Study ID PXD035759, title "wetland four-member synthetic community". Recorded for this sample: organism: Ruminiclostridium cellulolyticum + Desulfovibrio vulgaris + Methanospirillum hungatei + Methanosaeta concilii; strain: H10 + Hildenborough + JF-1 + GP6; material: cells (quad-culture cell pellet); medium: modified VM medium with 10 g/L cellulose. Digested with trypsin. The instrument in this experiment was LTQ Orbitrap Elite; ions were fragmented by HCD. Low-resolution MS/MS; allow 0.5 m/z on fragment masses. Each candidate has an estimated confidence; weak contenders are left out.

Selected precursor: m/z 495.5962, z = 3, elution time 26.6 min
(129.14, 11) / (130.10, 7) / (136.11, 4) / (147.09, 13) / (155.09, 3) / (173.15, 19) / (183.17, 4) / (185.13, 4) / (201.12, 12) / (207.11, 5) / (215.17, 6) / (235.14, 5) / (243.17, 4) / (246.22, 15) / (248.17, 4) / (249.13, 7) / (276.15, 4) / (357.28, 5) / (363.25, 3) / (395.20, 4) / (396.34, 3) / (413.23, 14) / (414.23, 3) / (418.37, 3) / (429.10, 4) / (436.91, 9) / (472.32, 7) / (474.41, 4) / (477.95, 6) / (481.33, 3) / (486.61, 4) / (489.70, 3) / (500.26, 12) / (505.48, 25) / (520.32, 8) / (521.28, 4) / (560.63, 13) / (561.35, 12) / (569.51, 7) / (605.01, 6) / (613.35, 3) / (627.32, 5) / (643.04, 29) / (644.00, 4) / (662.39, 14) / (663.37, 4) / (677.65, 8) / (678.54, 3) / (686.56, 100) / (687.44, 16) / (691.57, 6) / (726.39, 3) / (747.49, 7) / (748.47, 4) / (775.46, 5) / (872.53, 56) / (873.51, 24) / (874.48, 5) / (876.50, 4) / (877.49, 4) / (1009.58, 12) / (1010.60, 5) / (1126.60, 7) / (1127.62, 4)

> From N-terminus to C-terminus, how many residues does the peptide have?
13 residues in total.

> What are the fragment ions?
147.09 y_1, 246.22 y_2, 561.35 y_5, 662.39 y_6, 775.46 y_7, 872.53 y_8, 436.91 y_8++, 1009.58 y_9, 505.48 y_9++, 569.51 y_10++, 643.04 y_11++, 686.56 y_12++, 201.12 b_2, 613.35 b_5, 129.14 y_1-H2O, 357.28 y_3-H2O, 183.17 b_2-H2O, 173.15 a_2, 663.37 y_6 isotope, 873.51 y_8 isotope, 1010.60 y_9 isotope

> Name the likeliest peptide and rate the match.
LSFQHPITGEEVK
ID confidence: 99%